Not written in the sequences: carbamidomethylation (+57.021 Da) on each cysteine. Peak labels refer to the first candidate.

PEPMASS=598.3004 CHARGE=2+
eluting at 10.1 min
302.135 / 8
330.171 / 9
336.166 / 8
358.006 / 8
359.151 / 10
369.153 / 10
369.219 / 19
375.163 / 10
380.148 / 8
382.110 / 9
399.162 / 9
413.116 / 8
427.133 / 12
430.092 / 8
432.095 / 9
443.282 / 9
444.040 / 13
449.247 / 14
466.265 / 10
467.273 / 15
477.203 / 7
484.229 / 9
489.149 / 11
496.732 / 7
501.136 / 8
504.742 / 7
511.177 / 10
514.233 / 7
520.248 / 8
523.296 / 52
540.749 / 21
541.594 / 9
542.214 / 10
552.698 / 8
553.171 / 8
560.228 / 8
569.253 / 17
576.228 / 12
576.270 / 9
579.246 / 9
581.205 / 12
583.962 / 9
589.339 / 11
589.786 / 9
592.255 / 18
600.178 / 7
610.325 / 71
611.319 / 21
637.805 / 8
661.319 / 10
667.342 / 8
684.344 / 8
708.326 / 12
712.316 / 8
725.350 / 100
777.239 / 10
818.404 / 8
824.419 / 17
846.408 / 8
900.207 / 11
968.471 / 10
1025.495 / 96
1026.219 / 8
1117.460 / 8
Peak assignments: 359.151 is int. GSVD | 369.219 is y3 | 449.247 is y4-NH3 | 504.742 is y11-NH3^2+ | 523.296 is y5 | 589.786 is prec-NH3^2+ | 610.325 is y6 | 708.326 is y7-NH3 | 712.316 is b9-H2O | 725.350 is y7 | 824.419 is y8 | 968.471 is y10 | 1025.495 is y11
Assignment: GIGGSVDSGPPPR
Match confidence: high, 99%
Modified residues: none
Molecular formula: C50H82N16O18
Precursor mass error: -10.9 ppm
Explained intensity: 46%
Bonds covered: 7 of 12
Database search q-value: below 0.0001
Neutral mass: 1194.586 Da
Residues whose order the peaks leave open: G1-I2, G4-S5, G9-P10, P11-R13

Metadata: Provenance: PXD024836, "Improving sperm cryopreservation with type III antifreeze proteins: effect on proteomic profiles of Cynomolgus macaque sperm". The sample: organism: Macaca fascicularis; material: sperm. Digestion of the proteins employed trypsin. Instrument used: timsTOF Pro.